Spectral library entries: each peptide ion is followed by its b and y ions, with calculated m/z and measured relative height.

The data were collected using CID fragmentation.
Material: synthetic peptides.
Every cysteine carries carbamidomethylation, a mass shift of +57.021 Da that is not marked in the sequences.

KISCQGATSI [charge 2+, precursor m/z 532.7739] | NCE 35
{219.134, 44} y2|{242.186, 8} b2|{320.182, 24} y3|{329.218, 10} b3|{337.668, 1} b6++|{373.187, 3} b7++|{391.219, 2} y4|{423.711, 6} b8++|
{448.240, 12} y5|{467.227, 34} b9++|{489.249, 17} b4|{576.299, 13} y6|{617.308, 31} b5|{674.329, 8} b6|{736.329, 13} y7|{745.366, 65} b7|
{823.361, 24} y8|{846.414, 100} b8|{933.446, 41} b9|{936.445, 1} y9

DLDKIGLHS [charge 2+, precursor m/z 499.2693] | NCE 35
{207.111, 1} y4++|{229.118, 15} b2|{243.109, 13} y2|{327.700, 5} y6++|{344.145, 9} b3|{356.193, 3} y3|{378.219, 1} b7++|{385.214, 16} y7++|
{413.214, 41} y4|{441.756, 39} y8++|{446.748, 100} b8++|{472.240, 26} b4|{526.298, 29} y5|{585.324, 14} b5|{642.346, 5} b6|{654.393, 17} y6|
{755.430, 26} b7|{769.420, 44} y7|{882.504, 1} y8|{892.489, 2} b8

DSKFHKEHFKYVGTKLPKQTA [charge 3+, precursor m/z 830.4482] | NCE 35
{272.658, 1} y5++|{308.148, 1} b5++|{319.161, 8} y3|{329.200, 1} y6++|{331.161, 5} b3|{372.195, 1} b6++|{393.248, 1} y7++|{447.256, 7} y4|
{472.282, 3} y9++|{478.230, 25} b4|{505.246, 7} b8++|{521.816, 10} y10++|{544.309, 71} y5|{578.780, 15} b9++|{603.348, 7} y11++|{615.289, 22} b5|
{642.828, 84} b10++|{657.393, 41} y6|{667.396, 27} y12++|{724.359, 100} b11++|{740.930, 28} y13++|{743.383, 30} b6|{773.894, 79} b12++|{785.488, 18} y7|
{802.404, 54} b13++|{809.459, 28} y14++|{852.928, 15} b14++|{872.426, 14} b7|{873.981, 17} y15++|{886.536, 17} y8|{916.976, 68} b15++|{938.028, 44} y16++|
{943.557, 88} y9|{1009.485, 18} b8|{1022.044, 11} b17++|{1042.625, 46} y10|{1086.092, 87} b18++|{1144.139, 4} y19++|{1150.121, 16} b19++|{1156.553, 16} b9|
{1187.655, 9} y20++|{1200.645, 1} b20++|{1205.689, 41} y11|{1284.648, 6} b10|{1333.784, 6} y12|{1447.712, 2} b11|{1480.852, 2} y13|{1546.780, 2} b12|
{1617.911, 1} y14|{1704.849, 1} b14|{1746.954, 1} y15|{1832.944, 1} b15|{1946.028, 1} b16

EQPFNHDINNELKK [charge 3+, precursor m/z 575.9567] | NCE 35
{194.650, 1} y3++|{258.108, 50} b2|{259.171, 5} y4++|{275.208, 4} y2|{316.192, 6} y5++|{355.161, 1} b3|{373.214, 17} y6++|{377.169, 1} b6++|
{388.292, 18} y3|{434.683, 1} b7++|{487.269, 1} y8++|{502.230, 1} b4|{517.334, 12} y4|{612.820, 75} y10++|{616.273, 1} b5|{631.377, 24} y5|
{669.789, 2} b11++|{686.354, 47} y11++|{726.331, 100} b12++|{734.881, 4} y12++|{745.420, 37} y6|{753.331, 1} b6|{790.379, 17} b13++|{798.910, 1} y13++|
{858.504, 7} y7|{868.358, 9} b7|{973.531, 3} y8|{981.442, 1} b8|{1110.590, 1} y9|{1209.528, 1} b10|{1451.655, 1} b12

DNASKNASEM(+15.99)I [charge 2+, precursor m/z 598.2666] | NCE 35
{230.077, 20} b2|{258.624, 1} b5++|{279.137, 38} y2|{301.114, 15} b3|{351.164, 1} b7++|{388.146, 13} b4|{394.680, 1} b8++|{404.697, 1} y7++|
{408.180, 10} y3|{448.213, 1} y8++|{459.202, 7} b9++|{483.732, 11} y9++|{495.212, 31} y4|{516.241, 13} b5|{532.719, 100} b10++|{540.753, 4} y10++|
{630.284, 8} b6|{680.292, 20} y6|{701.321, 46} b7|{788.353, 22} b8|{808.387, 21} y7|{895.419, 51} y8|{917.396, 56} b9|{966.456, 24} y9|
{1064.431, 11} b10|{1080.499, 1} y10

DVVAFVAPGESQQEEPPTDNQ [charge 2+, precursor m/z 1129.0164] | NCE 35
{314.171, 1} b3|{376.146, 1} y3|{385.208, 2} b4|{477.194, 1} y4|{532.277, 4} b5|{574.247, 3} y5|{631.345, 12} b6|{671.299, 100} y6|
{702.382, 17} b7|{799.435, 1} b8|{800.342, 5} y7|{856.456, 1} b9|{929.385, 2} y8|{985.499, 5} b10|{1057.443, 4} y9|{1072.531, 2} b11|
{1185.502, 2} y10|{1200.589, 2} b12|{1272.534, 6} y11|{1328.648, 3} b13|{1401.576, 1} y12|{1457.691, 9} b14|{1458.598, 4} y13|{1555.651, 42} y14|
{1586.733, 89} b15|{1626.688, 26} y15|{1683.786, 1} b16|{1725.756, 2} y16|{1780.839, 1} b17|{1872.825, 5} y17|{1881.886, 2} b18|{1943.862, 1} y18|
{1996.913, 2} b19

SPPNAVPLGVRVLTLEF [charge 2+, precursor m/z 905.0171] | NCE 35
{282.145, 1} b3|{295.129, 1} y2|{396.188, 1} b4|{408.213, 1} y3|{467.225, 4} b5|{509.261, 1} y4|{517.306, 1} y9++|{566.293, 40} b6|
{594.348, 1} b12++|{622.345, 2} y5|{622.374, 2} y11++|{650.890, 2} b13++|{663.346, 1} b7|{701.414, 3} b14++|{707.427, 1} y13++|{721.413, 1} y6|
{757.956, 22} b15++|{764.448, 1} y14++|{776.430, 3} b8|{812.975, 31} y15++|{822.478, 32} b16++|{833.452, 2} b9|{861.501, 11} y16++|{877.514, 15} y7|
{932.520, 4} b10|{976.583, 2} y8|{1033.604, 4} y9|{1088.621, 1} b11|{1146.688, 1} y10|{1187.690, 3} b12|{1243.741, 100} y11|{1300.774, 8} b13|
{1342.809, 9} y12|{1401.821, 3} b14|{1413.846, 2} y13|{1514.905, 2} b15|{1527.889, 1} y14|{1624.942, 7} y15|{1643.948, 1} b16

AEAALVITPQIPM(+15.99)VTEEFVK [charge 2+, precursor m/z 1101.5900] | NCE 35
{343.161, 2} b4|{393.250, 1} y3|{456.245, 5} b5|{522.292, 2} y4|{555.314, 13} b6|{651.335, 3} y5|{668.398, 14} b7|{668.844, 14} y11++|
{717.371, 3} y12++|{752.383, 4} y6|{767.895, 3} y13++|{769.445, 20} b8|{824.437, 12} y14++|{851.451, 4} y7|{866.498, 2} b9|{930.513, 2} y16++|
{966.032, 8} y17++|{994.557, 28} b10|{998.486, 4} y8|{1001.550, 3} y18++|{1107.641, 6} b11|{1208.623, 7} y10|{1336.682, 4} y11|{1351.729, 1} b13|
{1433.734, 100} y12|{1450.797, 3} b14|{1534.782, 47} y13|{1551.845, 3} b15|{1647.866, 23} y14|{1680.888, 1} b16|{1746.935, 5} y15|{1809.930, 1} b17|
{1860.019, 2} y16|{1931.056, 1} y17|{1956.999, 1} b18

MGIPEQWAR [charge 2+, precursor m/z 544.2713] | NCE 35
{175.119, 1} y1|{189.069, 8} b2|{246.156, 1} y2|{302.153, 27} b3|{345.172, 1} y5++|{393.698, 47} y6++|{399.206, 1} b4|{432.235, 1} y3|
{450.240, 9} y7++|{478.751, 1} y8++|{528.249, 1} b5|{560.294, 2} y4|{656.307, 1} b6|{689.337, 2} y5|{786.389, 100} y6|{842.387, 1} b7|
{899.473, 1} y7|{913.424, 1} b8|{956.495, 2} y8